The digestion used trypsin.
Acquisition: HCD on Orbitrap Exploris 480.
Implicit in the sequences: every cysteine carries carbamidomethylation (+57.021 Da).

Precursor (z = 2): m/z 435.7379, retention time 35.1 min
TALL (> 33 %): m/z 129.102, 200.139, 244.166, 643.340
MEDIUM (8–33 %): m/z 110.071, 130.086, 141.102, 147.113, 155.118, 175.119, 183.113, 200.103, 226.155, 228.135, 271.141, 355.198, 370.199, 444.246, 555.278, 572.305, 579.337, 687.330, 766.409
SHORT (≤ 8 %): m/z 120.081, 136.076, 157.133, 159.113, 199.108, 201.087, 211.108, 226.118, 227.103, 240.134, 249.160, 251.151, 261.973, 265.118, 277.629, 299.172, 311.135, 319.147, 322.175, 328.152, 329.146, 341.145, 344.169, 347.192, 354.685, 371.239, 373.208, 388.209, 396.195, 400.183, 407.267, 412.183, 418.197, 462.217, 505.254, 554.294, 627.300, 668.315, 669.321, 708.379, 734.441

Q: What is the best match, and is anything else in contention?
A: NLAQAEPK
Chance of being right: 99%

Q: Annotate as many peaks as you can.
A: 129.10: y1-H2O+ | 130.09: y1-NH3+ | 147.11: y1+ | 199.11: internal EP-CO | 200.10: internal AQ | 200.14: a2+ | 201.09: internal AE | 211.11: b2-NH3+ | 226.16: y2-H2O+ | 227.10: internal EP | 228.14: b2+ | 244.17: y2+ | 271.14: internal AQA | 299.17: b3+ | 311.14: internal QAE-H2O | 322.18: y6++ | 329.15: internal QAE | 355.20: y3-H2O+ | 373.21: y3+ | 400.18: internal AQAE | 444.25: y4+ | 554.29: y5-H2O+ | 555.28: y5-NH3+ | 572.31: y5+ | 643.34: y6+
Likely co-fragmented peptide: HIHMTPQDAEK (3+, m/z 436.21): 251.15: b2+ | 347.19: y3+ | 388.21: b3+ | 462.22: y4+ | 687.33: y6+